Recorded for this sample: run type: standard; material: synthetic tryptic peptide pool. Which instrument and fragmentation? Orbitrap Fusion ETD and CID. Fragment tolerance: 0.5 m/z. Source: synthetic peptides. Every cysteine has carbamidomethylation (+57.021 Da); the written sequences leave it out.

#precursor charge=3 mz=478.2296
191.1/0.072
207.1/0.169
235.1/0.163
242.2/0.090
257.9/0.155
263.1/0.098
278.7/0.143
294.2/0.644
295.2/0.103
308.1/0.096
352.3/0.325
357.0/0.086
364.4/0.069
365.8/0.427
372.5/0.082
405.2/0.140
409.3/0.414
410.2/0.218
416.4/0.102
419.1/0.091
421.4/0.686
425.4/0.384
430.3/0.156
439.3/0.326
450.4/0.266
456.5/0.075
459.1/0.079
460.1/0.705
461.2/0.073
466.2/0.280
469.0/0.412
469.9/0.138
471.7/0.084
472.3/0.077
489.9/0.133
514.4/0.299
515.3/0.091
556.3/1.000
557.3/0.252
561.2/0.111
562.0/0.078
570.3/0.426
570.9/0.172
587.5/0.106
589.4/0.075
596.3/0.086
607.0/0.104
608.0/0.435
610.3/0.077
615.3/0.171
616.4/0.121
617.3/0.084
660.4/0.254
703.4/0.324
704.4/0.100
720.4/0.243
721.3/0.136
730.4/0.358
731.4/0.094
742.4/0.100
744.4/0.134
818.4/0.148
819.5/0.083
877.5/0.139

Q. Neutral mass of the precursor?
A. A neutral mass of 1431.667 Da follows from (m/z − 1.00728) × 3.

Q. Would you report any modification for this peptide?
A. Negative.

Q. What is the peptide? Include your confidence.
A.
1. LKDEEDFFDFK, 99%

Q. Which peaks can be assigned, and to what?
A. 242.2 b2, 278.7 y4^2, 294.2 y2, 352.3 y5^2, 365.8 b6^2, 409.3 y3, 430.3 b7-H2O^2, 439.3 b7^2, 472.3 parent-H2O^3, 556.3 y4, 557.3 y4 13C, 561.2 b9-H2O^2, 570.3 b9^2, 596.3 y9^2, 615.3 b5, 660.4 y10^2, 703.4 y5, 704.4 y5 13C, 730.4 b6, 731.4 b6 13C, 818.4 y6, 819.5 y6 13C, 877.5 b7

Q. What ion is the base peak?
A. The ion observed at m/z 556.3 is y4. It represents the last 4 residues (FDFK), charge 1+.

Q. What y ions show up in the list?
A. y2, y3, y4, y5, y6, y9 and y10.

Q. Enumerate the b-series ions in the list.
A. b2, b5, b6, b7 and b9.